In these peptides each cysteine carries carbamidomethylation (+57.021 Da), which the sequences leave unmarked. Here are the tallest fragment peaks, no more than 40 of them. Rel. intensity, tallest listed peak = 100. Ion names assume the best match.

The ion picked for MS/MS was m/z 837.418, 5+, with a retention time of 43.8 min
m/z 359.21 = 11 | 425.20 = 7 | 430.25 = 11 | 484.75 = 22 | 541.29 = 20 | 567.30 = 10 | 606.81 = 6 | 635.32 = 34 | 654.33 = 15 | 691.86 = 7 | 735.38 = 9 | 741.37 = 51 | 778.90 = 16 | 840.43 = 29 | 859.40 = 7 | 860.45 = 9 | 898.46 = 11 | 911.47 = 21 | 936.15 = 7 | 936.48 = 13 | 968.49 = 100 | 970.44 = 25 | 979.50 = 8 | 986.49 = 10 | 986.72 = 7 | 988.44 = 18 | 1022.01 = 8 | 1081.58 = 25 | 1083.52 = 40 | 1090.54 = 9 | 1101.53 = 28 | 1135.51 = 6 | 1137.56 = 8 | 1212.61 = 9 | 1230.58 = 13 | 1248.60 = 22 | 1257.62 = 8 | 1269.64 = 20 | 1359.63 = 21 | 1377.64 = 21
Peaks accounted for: y3 = 359.21, b4-H2O = 425.20, y4 = 430.25, y10++ = 484.75, y11++ = 541.29, y5 = 567.30, y12++ = 606.81, y13++ = 635.32, y6 = 654.33, y14++ = 691.86, y15++ = 735.38, y7 = 741.37, y16++ = 778.90, y8 = 840.43, b7 = 859.40, y27+++ = 898.46, y9 = 911.47, y28+++ = 936.15, y28+++ isotope = 936.48, y10 = 968.49, b8-H2O = 970.44, b8 = 988.44, y21++ = 1022.01, y11 = 1081.58, b9-H2O = 1083.52, y22++ = 1090.54, b9 = 1101.53, y12 = 1212.61, b10-H2O = 1230.58, b10 = 1248.60, b22++ = 1257.62, y13 = 1269.64, b11-H2O = 1359.63, b11 = 1377.64
Proposed peptide: EIEAMREELFEIDTALLHGVCGISSLGMIGAVSSHASPR, probability 99%
Calculated mass: 4182.0548 Da
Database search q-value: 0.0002
Observed mass: 4182.054 Da
Order taken from the database: E1-E7, D13-L17, G19-G22, S37-R39

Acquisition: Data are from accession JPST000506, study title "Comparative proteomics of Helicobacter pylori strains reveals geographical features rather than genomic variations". Experimental condition: organism: Helicobacter pylori. Digestion protease: trypsin.